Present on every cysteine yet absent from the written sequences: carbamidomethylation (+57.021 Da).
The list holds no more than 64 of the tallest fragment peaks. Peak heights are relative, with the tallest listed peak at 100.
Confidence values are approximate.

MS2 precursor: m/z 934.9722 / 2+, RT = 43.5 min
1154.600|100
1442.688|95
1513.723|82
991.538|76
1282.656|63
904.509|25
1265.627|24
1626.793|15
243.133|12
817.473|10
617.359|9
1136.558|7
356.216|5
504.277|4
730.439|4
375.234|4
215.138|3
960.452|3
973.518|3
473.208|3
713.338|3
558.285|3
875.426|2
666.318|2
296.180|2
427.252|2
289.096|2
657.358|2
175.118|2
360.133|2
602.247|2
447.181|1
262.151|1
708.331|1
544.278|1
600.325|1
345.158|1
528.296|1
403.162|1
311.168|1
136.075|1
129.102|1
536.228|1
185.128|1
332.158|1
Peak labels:
- y1 +R, 175.118
- y2 +S, 262.151
- y3 +L, 375.234
- y4 +E, 504.277
- y5 +L, 617.359
- y6 +I, 730.439
- y7 +S, 817.473
- y8 +S, 904.509
- y9 +S, 991.538
- y10 +Y, 1154.600
- y11 +Q, 1282.656
- y12 +C, 1442.688
- y13 +A, 1513.723
- b2 +LE, 243.133
- b3 +I, 356.216
- b4 +A, 427.252
- y9-H2O, 973.518
- y11-NH3, 1265.627
- y12-NH3(2+), 713.338
- a2, 215.138
- int. IA, 185.128
- int. CQ, 289.096
- int. IAC, 345.158
- int. ACQ, 360.133
- Imm-Y, 136.075
Top candidate: LEIACQYSSSILELSR (99%)
Mass error: -2.7 ppm | Matched intensity: 91% | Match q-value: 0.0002 | Protein: Nop domain-containing protein (PPAR00522_LOCUS10683, A0A7S0YG14) | Position in protein: 99-114 | Order not shown by the fragments: L1-E2

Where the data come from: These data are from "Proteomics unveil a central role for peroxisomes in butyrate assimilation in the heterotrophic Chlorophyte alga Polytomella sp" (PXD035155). This sample is of Polytomella sp. SAG 198.80 origin. The sample: strain: SAG 198.80; material: cells; medium: HBP medium with butyrate (1 gC/L); time: exponential growth phase. enzyme=trypsin. Tandem mass spectra were obtained on Q Exactive HF.